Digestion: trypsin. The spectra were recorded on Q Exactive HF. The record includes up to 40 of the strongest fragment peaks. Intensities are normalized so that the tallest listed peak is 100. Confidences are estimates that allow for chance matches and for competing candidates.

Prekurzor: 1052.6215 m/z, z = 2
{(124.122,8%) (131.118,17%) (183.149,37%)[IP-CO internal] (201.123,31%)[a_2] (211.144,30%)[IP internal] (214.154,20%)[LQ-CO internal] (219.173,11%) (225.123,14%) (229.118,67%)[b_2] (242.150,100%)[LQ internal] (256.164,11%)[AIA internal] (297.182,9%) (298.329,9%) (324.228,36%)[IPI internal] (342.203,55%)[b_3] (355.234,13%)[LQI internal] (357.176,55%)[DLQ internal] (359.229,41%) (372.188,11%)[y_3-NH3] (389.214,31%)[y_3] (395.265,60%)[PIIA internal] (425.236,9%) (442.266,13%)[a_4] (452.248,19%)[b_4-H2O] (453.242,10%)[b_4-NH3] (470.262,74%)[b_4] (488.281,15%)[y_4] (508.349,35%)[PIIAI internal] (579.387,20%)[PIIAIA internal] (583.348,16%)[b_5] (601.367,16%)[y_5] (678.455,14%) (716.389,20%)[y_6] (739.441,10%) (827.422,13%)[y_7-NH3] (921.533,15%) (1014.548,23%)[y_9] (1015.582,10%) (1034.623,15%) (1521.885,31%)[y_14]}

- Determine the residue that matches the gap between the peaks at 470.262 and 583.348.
  The spacing of 113.086 matches leucine or isoleucine (L/I), whose residue mass is 113.084.

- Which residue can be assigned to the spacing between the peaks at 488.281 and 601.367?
  With a residue mass of 113.084, leucine or isoleucine (L/I) matches the gap of 113.086.

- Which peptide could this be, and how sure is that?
  LDLQIPIIAIAVQDLVNQK
Estimated probability: 99%

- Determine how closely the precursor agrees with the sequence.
  The computed m/z is 1052.6224; the error is therefore -0.9 ppm.

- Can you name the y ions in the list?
  y3, y4, y5, y6, y9 and y14.

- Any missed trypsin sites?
  It has none.